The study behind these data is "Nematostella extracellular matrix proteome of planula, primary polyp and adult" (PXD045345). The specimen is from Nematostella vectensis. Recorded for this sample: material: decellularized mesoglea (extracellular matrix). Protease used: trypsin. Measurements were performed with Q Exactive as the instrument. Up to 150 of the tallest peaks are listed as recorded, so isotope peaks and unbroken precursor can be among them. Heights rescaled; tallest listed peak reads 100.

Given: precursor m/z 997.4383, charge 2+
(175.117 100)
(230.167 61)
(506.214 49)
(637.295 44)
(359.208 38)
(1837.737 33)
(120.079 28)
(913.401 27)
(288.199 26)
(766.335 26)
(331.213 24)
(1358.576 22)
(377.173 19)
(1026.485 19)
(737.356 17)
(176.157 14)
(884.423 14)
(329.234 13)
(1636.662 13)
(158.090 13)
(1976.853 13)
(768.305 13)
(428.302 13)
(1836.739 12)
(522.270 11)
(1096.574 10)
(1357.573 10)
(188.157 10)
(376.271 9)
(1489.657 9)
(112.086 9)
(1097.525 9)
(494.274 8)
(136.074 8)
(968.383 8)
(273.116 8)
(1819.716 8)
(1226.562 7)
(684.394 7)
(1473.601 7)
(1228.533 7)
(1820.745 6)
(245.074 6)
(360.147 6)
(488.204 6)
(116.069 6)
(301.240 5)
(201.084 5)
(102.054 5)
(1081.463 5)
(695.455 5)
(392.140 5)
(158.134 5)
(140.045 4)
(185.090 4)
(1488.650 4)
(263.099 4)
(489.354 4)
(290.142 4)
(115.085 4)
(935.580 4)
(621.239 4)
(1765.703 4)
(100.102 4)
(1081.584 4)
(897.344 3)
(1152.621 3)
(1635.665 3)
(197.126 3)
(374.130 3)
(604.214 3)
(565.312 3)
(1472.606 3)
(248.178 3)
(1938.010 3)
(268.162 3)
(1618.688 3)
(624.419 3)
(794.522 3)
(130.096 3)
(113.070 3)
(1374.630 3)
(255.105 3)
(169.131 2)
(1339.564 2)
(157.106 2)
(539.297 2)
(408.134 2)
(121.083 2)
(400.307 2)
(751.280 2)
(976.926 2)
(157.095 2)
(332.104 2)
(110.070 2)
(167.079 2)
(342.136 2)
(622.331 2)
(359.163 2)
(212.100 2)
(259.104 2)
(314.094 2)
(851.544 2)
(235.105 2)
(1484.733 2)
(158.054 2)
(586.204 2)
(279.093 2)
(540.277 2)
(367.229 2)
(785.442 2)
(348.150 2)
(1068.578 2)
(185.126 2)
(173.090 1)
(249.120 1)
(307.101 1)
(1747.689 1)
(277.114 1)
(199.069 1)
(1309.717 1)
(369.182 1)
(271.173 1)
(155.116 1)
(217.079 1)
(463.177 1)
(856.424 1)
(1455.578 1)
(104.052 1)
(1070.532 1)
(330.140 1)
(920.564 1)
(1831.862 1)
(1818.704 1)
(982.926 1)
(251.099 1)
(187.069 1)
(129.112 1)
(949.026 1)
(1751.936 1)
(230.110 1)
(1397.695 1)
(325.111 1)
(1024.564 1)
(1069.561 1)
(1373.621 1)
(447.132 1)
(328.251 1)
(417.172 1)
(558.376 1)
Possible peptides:
#1 (tmt)-EYDEFLAEFDESDR (prob. 99%)
PTMs: a TMT 6/10/11-plex tag on the N-terminus
Molecular formula: C85[13C]4H125N18[15N]O33
Monoisotopic mass: 1992.8792 Da
Precursor error: -8.6 ppm
Bonds covered: 13 of 13
From protein: Coactosin-like protein (NEMVEDRAFT_v1g170922, A7SI89)
Taxon: Nematostella vectensis
Order not fixed by the main ion series: none
Matched peaks: immonium E at 102.054, immonium R-17 at 112.086, immonium F at 120.079, immonium F isotope at 121.083, immonium R at 129.112, immonium Y at 136.074, y1-18 at 157.106, y1-17 at 158.090, int AE-28 at 173.090, y1 at 175.117, int LA at 185.126, int ES-18 at 199.069, int AE at 201.084, int ES at 217.079, cleaved tag at 230.167, int FD-28 at 235.105, int DE at 245.074, int EF-28 at 249.120, int YD-28 at 251.099, int EF-18 at 259.104, int FD at 263.099, y2-17 at 273.116, int EF at 277.114, int YD at 279.093, y2 at 290.142, int DES-18 at 314.094, int AEF-18 at 330.140, a1 at 331.213, int DES at 332.104, int AEF at 348.150, y3-18 at 359.163, b1 at 359.208, y3-17 at 360.147, int DEF-18 at 374.130, y3 at 377.173, int DEF at 392.140, int YDE at 408.134, int DESD at 447.132, int AEFD at 463.177, y4-18 at 488.204, a2 at 494.274, y4 at 506.214, b2 at 522.270, y5-17 at 604.214, y5 at 621.239, b3 at 637.295, y6-17 at 751.280, b4 at 766.335, y6 at 768.305, y7 at 897.344, b5 at 913.401, y8 at 968.383, b6 at 1026.485, y9 at 1081.463, b7 at 1097.525, b8 at 1226.562, y10 at 1228.533, y11-18 at 1339.564, y11 at 1357.573, b9 at 1373.621, y12-17 at 1455.578, y12 at 1472.606, b10 at 1488.650, y13 at 1635.665